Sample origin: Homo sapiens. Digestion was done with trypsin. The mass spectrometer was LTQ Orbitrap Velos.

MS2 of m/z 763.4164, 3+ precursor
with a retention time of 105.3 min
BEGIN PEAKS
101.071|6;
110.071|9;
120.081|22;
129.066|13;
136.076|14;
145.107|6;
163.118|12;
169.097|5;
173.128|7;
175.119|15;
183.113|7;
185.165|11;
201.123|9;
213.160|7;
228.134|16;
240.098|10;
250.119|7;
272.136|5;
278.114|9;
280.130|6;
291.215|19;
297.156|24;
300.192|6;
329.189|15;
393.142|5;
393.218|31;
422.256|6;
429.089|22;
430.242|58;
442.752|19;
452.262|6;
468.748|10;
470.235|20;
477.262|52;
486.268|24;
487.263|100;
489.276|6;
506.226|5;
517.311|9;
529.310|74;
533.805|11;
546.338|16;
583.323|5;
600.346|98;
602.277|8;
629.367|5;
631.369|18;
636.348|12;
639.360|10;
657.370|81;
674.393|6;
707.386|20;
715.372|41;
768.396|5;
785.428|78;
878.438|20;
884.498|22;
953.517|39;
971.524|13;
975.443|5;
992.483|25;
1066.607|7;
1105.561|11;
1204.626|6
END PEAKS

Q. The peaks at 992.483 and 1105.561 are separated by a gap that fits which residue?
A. Gap: 113.078 | Match: leucine or isoleucine (L/I) | Residue mass: 113.084

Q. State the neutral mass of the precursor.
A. 2287.227 Da, i.e. (m/z − 1.00728) × 3.

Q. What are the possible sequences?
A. (itraq4)-GIDVQQVSLVINYDLPTNR (0.99)

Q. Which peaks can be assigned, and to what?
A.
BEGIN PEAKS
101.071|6 Imm-Q;
110.071|9 unknown;
120.081|22 unknown;
129.066|13 unknown;
136.076|14 Imm-Y;
145.107|6 unknown;
163.118|12 unknown;
169.097|5 unknown;
173.128|7 int. SL-CO;
175.119|15 y1;
183.113|7 int. SL-H2O;
185.165|11 int. LV-CO;
201.123|9 int. SL;
213.160|7 int. LV;
228.134|16 int. VQ;
240.098|10 unknown;
250.119|7 int. NY-CO;
272.136|5 y2-NH3;
278.114|9 int. NY;
280.130|6 unknown;
291.215|19 unknown;
297.156|24 unknown;
300.192|6 int. VSL;
329.189|15 unknown;
393.142|5 int. NYD;
393.218|31 unknown;
422.256|6 unknown;
429.089|22 unknown;
430.242|58 b3;
442.752|19 unknown;
452.262|6 unknown;
468.748|10 unknown;
470.235|20 y4-NH3;
477.262|52 unknown;
486.268|24 unknown;
487.263|100 y4;
489.276|6 unknown;
506.226|5 int. INYD;
517.311|9 unknown;
529.310|74 b4;
533.805|11 unknown;
546.338|16 unknown;
583.323|5 y5-NH3;
600.346|98 y5;
602.277|8 unknown;
629.367|5 unknown;
631.369|18 unknown;
636.348|12 unknown;
639.360|10 b5-H2O;
657.370|81 b5;
674.393|6 unknown;
707.386|20 unknown;
715.372|41 y6;
768.396|5 b6-NH3;
785.428|78 b6;
878.438|20 y7;
884.498|22 b7;
953.517|39 b8-H2O;
971.524|13 b8;
975.443|5 unknown;
992.483|25 y8;
1066.607|7 b9-H2O;
1105.561|11 y9;
1204.626|6 y10
END PEAKS

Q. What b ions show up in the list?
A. b3, b4, b5, b6, b7 and b8.